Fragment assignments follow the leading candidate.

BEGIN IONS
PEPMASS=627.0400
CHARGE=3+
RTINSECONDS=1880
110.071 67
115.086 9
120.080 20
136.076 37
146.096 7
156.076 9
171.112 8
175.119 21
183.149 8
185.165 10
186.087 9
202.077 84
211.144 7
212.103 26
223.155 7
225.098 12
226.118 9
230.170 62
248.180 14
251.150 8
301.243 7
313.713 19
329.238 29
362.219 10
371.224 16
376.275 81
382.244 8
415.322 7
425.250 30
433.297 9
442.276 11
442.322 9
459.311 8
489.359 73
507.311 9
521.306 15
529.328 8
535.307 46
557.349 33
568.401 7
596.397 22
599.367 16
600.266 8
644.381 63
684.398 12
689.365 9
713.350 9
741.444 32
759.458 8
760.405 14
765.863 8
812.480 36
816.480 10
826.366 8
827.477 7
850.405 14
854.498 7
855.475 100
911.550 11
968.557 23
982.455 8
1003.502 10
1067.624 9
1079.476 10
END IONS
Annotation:
376.275	y1 +K(tmt)
489.359	y2 +L
313.713	y3 2+ +H
371.224	y4 2+ +N(deam)
812.480	y5 +A
911.550	y6 +V
329.238	b1 +(tmt)-V
442.322	b2 +I
557.349	b3 +D
644.381	b4 +S
855.475	b6 +PN
968.557	b7 +I
1067.624	b8 +V
301.243	a1
827.477	a6
171.112	int. VA
212.103	int. PN
223.155	int. HL-CO
251.150	int. HL
110.071	H immonium
230.170	whole tag
Peptide call: (tmt)-VIDSPNIVAN(deam)HLK(tmt) - 0.99
Mods: a TMT 6/10/11-plex tag on the N-terminus, deamidation on N10 and a TMT 6/10/11-plex tag on K13 | Precursor mass error: +0.1 ppm | Bonds covered: 11 of 12 | Neutral mass: 1878.098 Da

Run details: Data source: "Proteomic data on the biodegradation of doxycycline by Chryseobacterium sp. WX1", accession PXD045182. The analysed material came from Chryseobacterium sp. P567. A doxycycline-degrading bacterium, Chryseobacterium sp. WX1, was studied to understand the molecular basis of doxycycline degradation. Cells were grown in triplicate in degradation medium with or without doxycycline (50 mg/L) for 24 h, and proteomes were compared by TMT-labelled quantitative proteomics, with the pooled TMT sample fractionated into 14 runs. Sample details: strain: WX1; material: cells; time: 24 h; medium: doxycycline degradation medium. Digestion: trypsin. For these measurements the instrument was Orbitrap Exploris 480 and fragmentation was done by HCD.